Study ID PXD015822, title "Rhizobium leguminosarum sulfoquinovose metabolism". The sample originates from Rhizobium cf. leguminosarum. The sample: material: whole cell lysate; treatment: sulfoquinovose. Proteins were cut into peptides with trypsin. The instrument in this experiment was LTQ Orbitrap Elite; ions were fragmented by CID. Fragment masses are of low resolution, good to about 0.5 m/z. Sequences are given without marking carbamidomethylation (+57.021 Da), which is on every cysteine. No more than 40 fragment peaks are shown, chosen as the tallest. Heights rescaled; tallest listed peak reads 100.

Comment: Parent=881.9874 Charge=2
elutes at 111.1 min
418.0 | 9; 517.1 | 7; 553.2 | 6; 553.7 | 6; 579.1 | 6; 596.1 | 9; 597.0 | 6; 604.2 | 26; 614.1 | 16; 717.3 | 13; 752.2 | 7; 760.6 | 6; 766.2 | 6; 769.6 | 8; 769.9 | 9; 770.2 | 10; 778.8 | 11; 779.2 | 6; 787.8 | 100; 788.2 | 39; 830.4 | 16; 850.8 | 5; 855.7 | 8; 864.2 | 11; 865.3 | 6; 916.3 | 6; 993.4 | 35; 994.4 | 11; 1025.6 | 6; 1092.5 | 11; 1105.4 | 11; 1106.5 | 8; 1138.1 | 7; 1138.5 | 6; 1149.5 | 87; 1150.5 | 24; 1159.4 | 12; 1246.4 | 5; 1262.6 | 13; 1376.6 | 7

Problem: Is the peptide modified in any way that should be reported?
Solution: No, nothing to report.

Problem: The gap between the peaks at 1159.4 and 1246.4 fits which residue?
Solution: The spacing comes out at 87.0. That corresponds to serine (S), residue mass 87.0.

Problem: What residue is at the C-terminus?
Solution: Arginine, written R.

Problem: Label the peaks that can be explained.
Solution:
- 418.0: y4
- 517.1: y5 +V
- 604.2: y6 +S
- 717.3: y7 +L
- 830.4: y8 +L
- 993.4: y9 +Y
- 1092.5: y10 +V
- 1149.5: y11 +G
- 1262.6: y12 +I
- 1376.6: y13 +N
- 787.8: y15++ +PT
- 614.1: b6
- 770.2: b8 +GV
- 1159.4: b11 +YLL
- 1246.4: b12 +S
- 778.8: y15-H2O++
- 596.1: b6-H2O
- 752.2: b8-H2O
- 916.3: b9-NH3
- 994.4: y9 M+1
- 1150.5: y11 M+1

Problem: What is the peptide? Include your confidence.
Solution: TSPTNIGVYLLSVVSGR (99%)

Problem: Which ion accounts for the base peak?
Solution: m/z 787.8 is labelled y15++, which refers to the last 15 residues (PTNIGVYLLSVVSGR), charge 2+.

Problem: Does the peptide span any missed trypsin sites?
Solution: Count: 0.

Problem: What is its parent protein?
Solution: Protein ndvB (A4A59_07090, A0A154IR84, Rhizobium leguminosarum), residues 1036 to 1052 (other genes whose proteins hold it: 20).

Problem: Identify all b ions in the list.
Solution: b6, b8, b11 and b12.